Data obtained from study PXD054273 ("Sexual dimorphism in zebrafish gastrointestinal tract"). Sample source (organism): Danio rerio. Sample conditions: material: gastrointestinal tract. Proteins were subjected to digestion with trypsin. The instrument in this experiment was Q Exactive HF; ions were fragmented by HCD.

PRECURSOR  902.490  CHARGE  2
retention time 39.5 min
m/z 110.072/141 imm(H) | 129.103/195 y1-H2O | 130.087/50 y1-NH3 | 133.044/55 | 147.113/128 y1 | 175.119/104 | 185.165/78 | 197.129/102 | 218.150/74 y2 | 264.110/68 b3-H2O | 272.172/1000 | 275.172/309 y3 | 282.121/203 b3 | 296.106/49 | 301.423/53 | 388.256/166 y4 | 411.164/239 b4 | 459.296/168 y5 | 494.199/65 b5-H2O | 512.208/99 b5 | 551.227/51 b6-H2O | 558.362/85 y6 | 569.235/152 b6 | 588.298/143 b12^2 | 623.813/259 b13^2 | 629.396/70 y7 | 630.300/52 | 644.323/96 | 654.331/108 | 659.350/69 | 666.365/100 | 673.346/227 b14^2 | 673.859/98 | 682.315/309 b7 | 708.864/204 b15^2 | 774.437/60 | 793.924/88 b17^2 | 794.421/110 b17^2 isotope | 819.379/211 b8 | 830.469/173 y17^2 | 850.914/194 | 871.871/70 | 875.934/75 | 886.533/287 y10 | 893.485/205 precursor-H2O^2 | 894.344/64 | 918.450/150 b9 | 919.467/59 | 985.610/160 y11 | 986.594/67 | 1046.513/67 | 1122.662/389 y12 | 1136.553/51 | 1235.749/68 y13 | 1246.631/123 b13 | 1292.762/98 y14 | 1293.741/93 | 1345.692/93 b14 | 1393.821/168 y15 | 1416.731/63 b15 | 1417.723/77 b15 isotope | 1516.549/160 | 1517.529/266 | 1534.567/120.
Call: SGHETGIHVSVAAVALGAK
Conf.: very strong
Backbone bonds with an ion: 15 of 18; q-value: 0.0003; Protein: N-acetylneuraminate-9-phosphate synthase (nansb, Q5U3W7); Position in protein: 215-233; Species: Danio rerio; Observed mass: 1802.965 Da; Peptide ends: one end was not made by the enzyme; Order not fixed by the main ion series: S1-G2, S10-A12